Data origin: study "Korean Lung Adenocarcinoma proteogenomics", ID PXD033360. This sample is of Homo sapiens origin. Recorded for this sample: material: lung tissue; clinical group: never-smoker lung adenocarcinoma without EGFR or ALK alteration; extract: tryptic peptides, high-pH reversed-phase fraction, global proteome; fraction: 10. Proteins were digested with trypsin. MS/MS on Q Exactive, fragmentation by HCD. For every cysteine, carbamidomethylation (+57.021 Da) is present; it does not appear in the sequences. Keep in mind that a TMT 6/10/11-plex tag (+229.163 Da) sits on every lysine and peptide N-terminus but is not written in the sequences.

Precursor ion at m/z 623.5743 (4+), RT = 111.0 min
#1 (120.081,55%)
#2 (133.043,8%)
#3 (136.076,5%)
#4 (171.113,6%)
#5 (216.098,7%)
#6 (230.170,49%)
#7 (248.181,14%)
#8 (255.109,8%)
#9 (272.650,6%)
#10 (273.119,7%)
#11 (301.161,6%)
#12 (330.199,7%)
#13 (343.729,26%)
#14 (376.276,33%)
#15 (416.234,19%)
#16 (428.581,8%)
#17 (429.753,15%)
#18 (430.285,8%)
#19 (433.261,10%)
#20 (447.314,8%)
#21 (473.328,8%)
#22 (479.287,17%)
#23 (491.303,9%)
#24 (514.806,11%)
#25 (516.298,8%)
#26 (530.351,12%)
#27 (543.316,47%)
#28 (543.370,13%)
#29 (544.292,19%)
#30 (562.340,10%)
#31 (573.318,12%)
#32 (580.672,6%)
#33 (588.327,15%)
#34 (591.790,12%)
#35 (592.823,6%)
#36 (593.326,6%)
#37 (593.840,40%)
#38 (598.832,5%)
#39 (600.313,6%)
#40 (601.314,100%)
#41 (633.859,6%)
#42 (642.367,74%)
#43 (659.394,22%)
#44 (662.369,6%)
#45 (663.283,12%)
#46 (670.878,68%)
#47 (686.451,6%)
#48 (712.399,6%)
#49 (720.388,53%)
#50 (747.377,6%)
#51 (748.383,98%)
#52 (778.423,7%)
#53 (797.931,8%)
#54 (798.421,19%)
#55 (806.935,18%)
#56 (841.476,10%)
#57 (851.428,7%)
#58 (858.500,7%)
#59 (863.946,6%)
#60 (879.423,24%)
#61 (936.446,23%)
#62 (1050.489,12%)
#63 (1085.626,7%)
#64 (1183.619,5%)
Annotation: b4 at 601.314 | b5 at 748.383 | y11 2+ at 642.367 | y12 2+ at 670.878 | immonium F at 120.081 | a5 at 720.388 | tag ion at 230.170 | y9 2+ at 543.316 | y10 2+ at 593.840 | y1 at 376.276 | y4 2+ at 343.729 | b6 at 879.423 | b7 at 936.446 | y15-NH3 2+ at 798.421 | b3 at 544.292 | b2 at 416.234 | y15 2+ at 806.935 | y7 2+ at 479.287 | y6 2+ at 429.753 | y3 at 530.351 | b8 at 1050.489 | a4 at 573.318 | y8 2+ at 514.806 | y6-NH3 at 841.476 | y2 at 473.328 | a3 at 516.298 | y11 3+ at 428.581 | y15-H2O 2+ at 797.931 | internal GNT-H2O at 255.109 | y14 2+ at 778.423 | a6 at 851.428 | internal NT at 216.098 | y6 at 858.500 | internal GNT at 273.119 | y9 at 1085.626 | internal AV at 171.113 | y11-NH3 2+ at 633.859 | y13-H2O 2+ at 712.399 | y16-NH3 2+ at 863.946 | y12-NH3 2+ at 662.369 | y4 at 686.451
Best hit: GEQGFMGNTGPTGAVGDRGPK
Chance of being right: 0.99
Elemental formula: C100[13C]8H173N29[15N]2O34S; Monoisotopic mass: 2490.2691 Da; Precursor mass error: -0.4 ppm; Bonds covered: 18 of 20; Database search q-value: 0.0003; From protein: Collagen alpha-2(IV) chain (COL4A2, P08572); Position in protein: 1350-1370; Species: Homo sapiens; Measured neutral mass: 2490.268 Da